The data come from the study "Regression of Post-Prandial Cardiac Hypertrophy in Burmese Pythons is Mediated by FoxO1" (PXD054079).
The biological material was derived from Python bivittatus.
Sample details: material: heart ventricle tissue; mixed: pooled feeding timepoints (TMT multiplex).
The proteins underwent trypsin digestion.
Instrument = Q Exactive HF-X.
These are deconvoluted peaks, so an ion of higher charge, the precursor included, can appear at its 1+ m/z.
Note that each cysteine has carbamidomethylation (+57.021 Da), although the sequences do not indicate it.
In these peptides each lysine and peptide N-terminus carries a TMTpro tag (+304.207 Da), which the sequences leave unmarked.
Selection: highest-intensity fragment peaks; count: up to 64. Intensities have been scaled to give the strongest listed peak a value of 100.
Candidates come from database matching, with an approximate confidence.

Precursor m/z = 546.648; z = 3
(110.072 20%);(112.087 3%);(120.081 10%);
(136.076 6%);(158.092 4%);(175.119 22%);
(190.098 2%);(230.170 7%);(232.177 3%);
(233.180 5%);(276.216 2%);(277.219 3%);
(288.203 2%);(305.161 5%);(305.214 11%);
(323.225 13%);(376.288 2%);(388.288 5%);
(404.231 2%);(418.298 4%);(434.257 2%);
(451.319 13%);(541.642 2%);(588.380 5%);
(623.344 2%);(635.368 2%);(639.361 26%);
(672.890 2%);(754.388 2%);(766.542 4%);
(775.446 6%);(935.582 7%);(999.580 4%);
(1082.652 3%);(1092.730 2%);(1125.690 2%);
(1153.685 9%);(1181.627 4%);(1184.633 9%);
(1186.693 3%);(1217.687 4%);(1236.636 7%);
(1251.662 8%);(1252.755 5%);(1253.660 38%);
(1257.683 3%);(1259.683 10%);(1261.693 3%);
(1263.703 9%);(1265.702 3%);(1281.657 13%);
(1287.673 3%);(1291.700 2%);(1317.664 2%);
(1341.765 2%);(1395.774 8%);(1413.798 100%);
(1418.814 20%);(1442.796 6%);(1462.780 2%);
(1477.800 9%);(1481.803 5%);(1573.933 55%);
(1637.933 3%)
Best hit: M[Oxidation]KDFAVFR (0.90)
Molecular formula: C63[13C]14H122N14[15N]4O18S; Bonds covered: 5 of 7; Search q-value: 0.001; Protein: La-related protein 4 isoform X1 (LARP4, A0A9F2R4Z1); Protein's organism: Python bivittatus
Fragment ions:
(110.072 20%) (?);(112.087 3%) (R-NH3 immonium);(120.081 10%) (F immonium);
(136.076 6%) (?);(158.092 4%) (y1-NH3);(175.119 22%) (y1);
(190.098 2%) (?);(230.170 7%) (?);(232.177 3%) (?);
(233.180 5%) (?);(276.216 2%) (?);(277.219 3%) (?);
(288.203 2%) (?);(305.161 5%) (y2-NH3);(305.214 11%) (whole tag);
(323.225 13%) (?);(376.288 2%) (?);(388.288 5%) (?);
(404.231 2%) (y3-NH3);(418.298 4%) (?);(434.257 2%) (?);
(451.319 13%) (?);(541.642 2%) (?);(588.380 5%) (?);
(623.344 2%) (?);(635.368 2%) (?);(639.361 26%) (y5);
(672.890 2%) (?);(754.388 2%) (y6);(766.542 4%) (?);
(775.446 6%) (?);(935.582 7%) (b3-CH4SO);(999.580 4%) (b3);
(1082.652 3%) (b4-CH4SO);(1092.730 2%) (?);(1125.690 2%) (?);
(1153.685 9%) (b5-CH4SO);(1181.627 4%) (?);(1184.633 9%) (?);
(1186.693 3%) (y7);(1217.687 4%) (b5);(1236.636 7%) (?);
(1251.662 8%) (?);(1252.755 5%) (b6-CH4SO);(1253.660 38%) (?);
(1257.683 3%) (?);(1259.683 10%) (?);(1261.693 3%) (?);
(1263.703 9%) (?);(1265.702 3%) (?);(1281.657 13%) (?);
(1287.673 3%) (?);(1291.700 2%) (?);(1317.664 2%) (?);
(1341.765 2%) (?);(1395.774 8%) (?);(1413.798 100%) (?);
(1418.814 20%) (?);(1442.796 6%) (?);(1462.780 2%) (?);
(1477.800 9%) (?);(1481.803 5%) (?);(1573.933 55%) (?);
(1637.933 3%) (precursor)